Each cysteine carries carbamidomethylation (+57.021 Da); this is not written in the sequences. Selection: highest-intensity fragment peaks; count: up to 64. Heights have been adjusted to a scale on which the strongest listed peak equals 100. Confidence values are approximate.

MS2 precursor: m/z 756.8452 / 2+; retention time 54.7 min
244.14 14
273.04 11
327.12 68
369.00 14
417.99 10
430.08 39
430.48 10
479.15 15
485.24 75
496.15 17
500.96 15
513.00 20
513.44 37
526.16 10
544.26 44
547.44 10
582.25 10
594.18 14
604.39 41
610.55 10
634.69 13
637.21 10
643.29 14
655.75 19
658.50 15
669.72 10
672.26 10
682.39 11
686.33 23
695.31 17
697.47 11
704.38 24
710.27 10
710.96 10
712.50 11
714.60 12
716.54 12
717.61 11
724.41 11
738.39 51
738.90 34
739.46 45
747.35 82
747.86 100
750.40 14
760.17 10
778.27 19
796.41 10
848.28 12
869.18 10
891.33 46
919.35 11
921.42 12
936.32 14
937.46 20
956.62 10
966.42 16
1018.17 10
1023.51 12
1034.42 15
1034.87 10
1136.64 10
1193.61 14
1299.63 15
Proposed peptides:
1. [Gln->pyro-Glu]-QTHEDTTIGGLSDR (0.99)
Mods: cyclisation to pyroglutamate on the N-terminus
Chemical formula: C61H97N19O26
Calculated mass: 1511.6852 Da
Mass error: -6.2 ppm
Bond coverage: 9 of 13
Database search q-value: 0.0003
Measured neutral mass: 1511.676 Da
Ions assigned:
244.14 14 ?
273.04 11 ?
327.12 68 ?
369.00 14 ?
417.99 10 ?
430.08 39 ?
430.48 10 ?
479.15 15 b4
485.24 75 ?
496.15 17 ?
500.96 15 ?
513.00 20 ?
513.44 37 ?
526.16 10 ?
544.26 44 ?
547.44 10 ?
582.25 10 y11++
594.18 14 b5
604.39 41 y6
610.55 10 ?
634.69 13 ?
637.21 10 ?
643.29 14 ?
655.75 19 ?
658.50 15 ?
669.72 10 ?
672.26 10 ?
682.39 11 ?
686.33 23 ?
695.31 17 b6
697.47 11 ?
704.38 24 ?
710.27 10 ?
710.96 10 ?
712.50 11 ?
714.60 12 ?
716.54 12 ?
717.61 11 ?
724.41 11 ?
738.39 51 ?
738.90 34 ?
739.46 45 ?
747.35 82 ?
747.86 100 precursor-H2O++
750.40 14 ?
760.17 10 ?
778.27 19 b7-H2O
796.41 10 b7
848.28 12 ?
869.18 10 ?
891.33 46 b8-H2O
919.35 11 y9
921.42 12 ?
936.32 14 ?
937.46 20 ?
956.62 10 ?
966.42 16 b9
1018.17 10 ?
1023.51 12 b10
1034.42 15 y10
1034.87 10 ?
1136.64 10 b11
1193.61 14 ?
1299.63 15 ?

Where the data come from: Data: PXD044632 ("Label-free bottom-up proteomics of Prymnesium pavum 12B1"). The biological source of the sample is Prymnesium parvum. Conditions of this sample: strain: 12B1; material: lyophilized cell pellet; extract: tryptic peptides (urea/SDS lysate). Proteins were cut into peptides with trypsin. MS2 spectra: CID, acquired on Orbitrap Fusion. MS2 resolution: low (0.5 m/z tolerance).